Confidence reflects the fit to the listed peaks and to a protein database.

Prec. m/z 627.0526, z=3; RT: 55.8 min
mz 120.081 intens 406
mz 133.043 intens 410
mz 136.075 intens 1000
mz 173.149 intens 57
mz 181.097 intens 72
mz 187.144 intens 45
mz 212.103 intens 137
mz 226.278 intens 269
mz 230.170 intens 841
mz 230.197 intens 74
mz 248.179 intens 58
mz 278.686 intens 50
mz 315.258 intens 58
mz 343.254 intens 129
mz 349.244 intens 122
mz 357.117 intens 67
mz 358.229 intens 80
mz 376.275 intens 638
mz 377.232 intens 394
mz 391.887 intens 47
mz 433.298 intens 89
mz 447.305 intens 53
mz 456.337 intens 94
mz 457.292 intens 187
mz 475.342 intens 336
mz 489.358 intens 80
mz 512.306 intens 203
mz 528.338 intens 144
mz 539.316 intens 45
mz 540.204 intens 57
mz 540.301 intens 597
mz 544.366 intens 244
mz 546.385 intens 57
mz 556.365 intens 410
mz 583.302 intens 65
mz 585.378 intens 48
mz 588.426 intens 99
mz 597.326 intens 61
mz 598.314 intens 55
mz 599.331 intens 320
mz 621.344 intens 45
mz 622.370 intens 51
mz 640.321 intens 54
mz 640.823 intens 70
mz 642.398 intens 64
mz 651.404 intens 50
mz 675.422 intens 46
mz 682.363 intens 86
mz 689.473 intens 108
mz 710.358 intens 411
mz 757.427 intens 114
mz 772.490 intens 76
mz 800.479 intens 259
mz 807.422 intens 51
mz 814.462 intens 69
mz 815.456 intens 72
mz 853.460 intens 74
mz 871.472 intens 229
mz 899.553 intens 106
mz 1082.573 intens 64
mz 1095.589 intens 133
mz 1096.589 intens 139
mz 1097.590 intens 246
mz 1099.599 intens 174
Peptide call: [+229.1629]-QVVPFVYQTIVK[+229.1629], very strong
Mods: a TMT 6/10/11-plex tag on the N-terminus and a TMT 6/10/11-plex tag on K12
Matched intensity: 41%
Bond coverage: 9 of 11
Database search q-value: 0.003
Measured neutral mass: 1878.136 Da
Order not fixed by the main ion series: P4-F5, Y7-Q8
Fragment annotation:
mz 120.081 intens 406 <imm. F>
mz 133.043 intens 410 <unassigned>
mz 136.075 intens 1000 <imm. Y>
mz 173.149 intens 57 <unassigned>
mz 181.097 intens 72 <unassigned>
mz 187.144 intens 45 <unassigned>
mz 212.103 intens 137 <unassigned>
mz 226.278 intens 269 <unassigned>
mz 230.170 intens 841 <whole tag>
mz 230.197 intens 74 <unassigned>
mz 248.179 intens 58 <unassigned>
mz 278.686 intens 50 <unassigned>
mz 315.258 intens 58 <unassigned>
mz 343.254 intens 129 <unassigned>
mz 349.244 intens 122 <unassigned>
mz 357.117 intens 67 <unassigned>
mz 358.229 intens 80 <b(1)>
mz 376.275 intens 638 <y(1)>
mz 377.232 intens 394 <unassigned>
mz 391.887 intens 47 <unassigned>
mz 433.298 intens 89 <unassigned>
mz 447.305 intens 53 <unassigned>
mz 456.337 intens 94 <unassigned>
mz 457.292 intens 187 <b(2)>
mz 475.342 intens 336 <y(2)>
mz 489.358 intens 80 <unassigned>
mz 512.306 intens 203 <unassigned>
mz 528.338 intens 144 <unassigned>
mz 539.316 intens 45 <unassigned>
mz 540.204 intens 57 <unassigned>
mz 540.301 intens 597 <unassigned>
mz 544.366 intens 244 <unassigned>
mz 546.385 intens 57 <unassigned>
mz 556.365 intens 410 <b(3)>
mz 583.302 intens 65 <unassigned>
mz 585.378 intens 48 <unassigned>
mz 588.426 intens 99 <y(3)>
mz 597.326 intens 61 <unassigned>
mz 598.314 intens 55 <unassigned>
mz 599.331 intens 320 <unassigned>
mz 621.344 intens 45 <unassigned>
mz 622.370 intens 51 <unassigned>
mz 640.321 intens 54 <unassigned>
mz 640.823 intens 70 <unassigned>
mz 642.398 intens 64 <unassigned>
mz 651.404 intens 50 <unassigned>
mz 675.422 intens 46 <unassigned>
mz 682.363 intens 86 <unassigned>
mz 689.473 intens 108 <y(4)>
mz 710.358 intens 411 <unassigned>
mz 757.427 intens 114 <unassigned>
mz 772.490 intens 76 <a(5)>
mz 800.479 intens 259 <b(5)>
mz 807.422 intens 51 <unassigned>
mz 814.462 intens 69 <unassigned>
mz 815.456 intens 72 <unassigned>
mz 853.460 intens 74 <unassigned>
mz 871.472 intens 229 <unassigned>
mz 899.553 intens 106 <b(6)>
mz 1082.573 intens 64 <unassigned>
mz 1095.589 intens 133 <unassigned>
mz 1096.589 intens 139 <unassigned>
mz 1097.590 intens 246 <unassigned>
mz 1099.599 intens 174 <unassigned>

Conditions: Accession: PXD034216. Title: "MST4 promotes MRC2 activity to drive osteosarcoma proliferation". Organism of origin: Homo sapiens. Sample details: strain: SaOS-2; material: osteosarcoma cells; tmt mix: MST4 overexpression and empty vector control, three replicates each. Proteins were cut into peptides with trypsin. Mass spectrometer: Orbitrap Fusion. Fragmentation method: HCD.